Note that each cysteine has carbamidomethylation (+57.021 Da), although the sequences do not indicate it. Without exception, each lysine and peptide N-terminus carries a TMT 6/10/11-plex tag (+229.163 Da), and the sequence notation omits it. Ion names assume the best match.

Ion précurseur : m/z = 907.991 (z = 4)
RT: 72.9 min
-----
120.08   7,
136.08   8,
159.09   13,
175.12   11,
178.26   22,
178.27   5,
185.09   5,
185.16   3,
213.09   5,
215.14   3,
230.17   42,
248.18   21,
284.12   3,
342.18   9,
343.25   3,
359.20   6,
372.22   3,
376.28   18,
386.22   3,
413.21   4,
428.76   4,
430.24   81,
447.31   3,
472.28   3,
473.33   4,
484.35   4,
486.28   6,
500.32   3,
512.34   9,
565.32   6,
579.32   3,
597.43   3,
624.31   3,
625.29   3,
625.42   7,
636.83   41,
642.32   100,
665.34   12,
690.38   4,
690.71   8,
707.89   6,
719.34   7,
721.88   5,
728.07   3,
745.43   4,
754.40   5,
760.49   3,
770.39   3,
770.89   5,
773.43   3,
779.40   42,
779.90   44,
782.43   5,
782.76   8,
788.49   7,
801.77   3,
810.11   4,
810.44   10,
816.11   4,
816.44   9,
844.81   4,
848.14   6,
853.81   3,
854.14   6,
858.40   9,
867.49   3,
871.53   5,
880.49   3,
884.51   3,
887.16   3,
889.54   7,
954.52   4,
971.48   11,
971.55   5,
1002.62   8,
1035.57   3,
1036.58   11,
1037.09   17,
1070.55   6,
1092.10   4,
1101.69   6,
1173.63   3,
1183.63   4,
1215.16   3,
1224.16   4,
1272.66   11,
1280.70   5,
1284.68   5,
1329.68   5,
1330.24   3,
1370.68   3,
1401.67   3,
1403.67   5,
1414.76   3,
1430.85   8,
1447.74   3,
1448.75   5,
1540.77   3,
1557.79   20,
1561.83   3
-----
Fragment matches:
y1 +R 175.12
y3 +PS 359.20
y4 +A 430.24
y6 +PD 642.32
y8 +TD 858.40
y9 +L 971.48
y10 +V 1070.55
y11 +L 1183.63
y12 +T 1284.68
y13 +Y 1447.74
y17^2 1036.58
b2 +NR 500.32
b5^2 +PSS 386.22
b6 +I 884.51
b7 +S 971.55
b7^2 486.28
b8^2 +W 579.32
b9 +D 1272.66
b9^2 636.83
b10 +G 1329.68
b10^2 665.34
b11^2 +L 721.88
b12 +D 1557.79
b12^2 779.40
b15^3 +PGK 690.38
b16^3 +L 728.07
b17^3 +Y 782.43
b18^3 +T 816.11
b19^3 +L 853.81
y3-NH3 342.18
y4-NH3 413.21
y6-H2O 624.31
y6-NH3 625.29
b5-NH3 754.40
b6-NH3 867.49
b7-NH3 954.52
b12-NH3 1540.77
b12-H2O^2 770.39
b18-NH3^2 1215.16
PS internal 185.09
DP internal 213.09
TL internal 215.14
PDA internal 284.12
PGK internal 512.34
PGKL internal 625.42
PGKLY internal 788.49
PGKLYT internal 889.54
Imm-Y 136.08
Imm-W 159.09
cleaved tag 230.17
b15^3 isotope 690.71
b12-H2O^2 isotope 770.89
b12^2 isotope 779.90
b17^3 isotope 782.76
b18^3 isotope 816.44
b19^3 isotope 854.14
y17^2 isotope 1037.09
y13 isotope 1448.75
Match: NRPSSISWDGLDPGKLYTLVLTDPDAPSR (99%)
Mods: only the fixed ones
Chemical formula: C156[13C]8H260N40[15N]2O50
Calculated monoisotopic mass: 3627.9303 Da
Neutral mass: 3627.935 Da
Order not shown by the fragments: N1-R2, P3-S5, P13-K15, T22-D23, P24-D25, P27-S28

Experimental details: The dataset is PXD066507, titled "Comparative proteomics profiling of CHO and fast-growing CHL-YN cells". Material from Cricetulus griseus was analysed. Sample conditions: tmt channels: CHO-K1-IgG cells, CHL-YN-IgG cells, lung tissue (triplicates); fraction: 12. Digestion protease: trypsin. These are HCD spectra acquired on Orbitrap Fusion Lumos.